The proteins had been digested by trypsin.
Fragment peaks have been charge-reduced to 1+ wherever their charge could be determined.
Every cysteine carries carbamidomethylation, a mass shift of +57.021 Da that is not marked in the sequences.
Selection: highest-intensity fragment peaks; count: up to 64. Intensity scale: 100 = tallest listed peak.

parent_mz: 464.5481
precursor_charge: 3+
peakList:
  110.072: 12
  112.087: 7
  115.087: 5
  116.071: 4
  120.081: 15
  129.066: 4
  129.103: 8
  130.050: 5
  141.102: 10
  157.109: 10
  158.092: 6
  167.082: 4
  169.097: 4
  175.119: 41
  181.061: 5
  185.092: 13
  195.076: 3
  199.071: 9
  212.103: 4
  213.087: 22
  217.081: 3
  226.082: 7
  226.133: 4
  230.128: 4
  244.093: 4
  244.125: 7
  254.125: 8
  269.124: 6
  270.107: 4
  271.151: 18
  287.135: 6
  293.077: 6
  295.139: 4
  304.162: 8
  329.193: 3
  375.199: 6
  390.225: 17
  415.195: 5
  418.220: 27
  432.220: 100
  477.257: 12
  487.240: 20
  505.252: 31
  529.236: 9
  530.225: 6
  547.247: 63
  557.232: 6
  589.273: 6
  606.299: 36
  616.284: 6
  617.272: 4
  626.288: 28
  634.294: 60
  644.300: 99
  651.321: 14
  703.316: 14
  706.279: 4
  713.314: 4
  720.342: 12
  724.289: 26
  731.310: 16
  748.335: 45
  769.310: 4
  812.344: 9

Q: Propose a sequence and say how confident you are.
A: RNFSENPDGAER
Certainty: confident

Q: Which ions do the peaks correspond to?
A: Imm-R-NH3 at 112.087, Imm-F at 120.081, int. GA at 129.066, y1-H2O at 157.109, y1-NH3 at 158.092, y1 at 175.119, int. PD-CO at 185.092, int. SE-H2O at 199.071, int. NP at 212.103, int. PD at 213.087, int. SE at 217.081, int. EN-H2O at 226.082, int. EN at 244.093, b4-H2O^2 at 244.125, b2-NH3 at 254.125, int. PDG at 270.107, b2 at 271.151, y2-NH3 at 287.135, y2 at 304.162, y3 at 375.199, a3 at 390.225, y4-NH3 at 415.195, b3 at 418.220, y4 at 432.220, a4 at 477.257, b4-H2O at 487.240, b4 at 505.252, y5-H2O at 529.236, y5-NH3 at 530.225, y5 at 547.247, a5 at 606.299, b5-H2O at 616.284, b5-NH3 at 617.272, y6-H2O at 626.288, b5 at 634.294, y6 at 644.300, a6 at 720.342, b6-NH3 at 731.310, b6 at 748.335

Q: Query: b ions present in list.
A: b2, b3, b4, b5 and b6.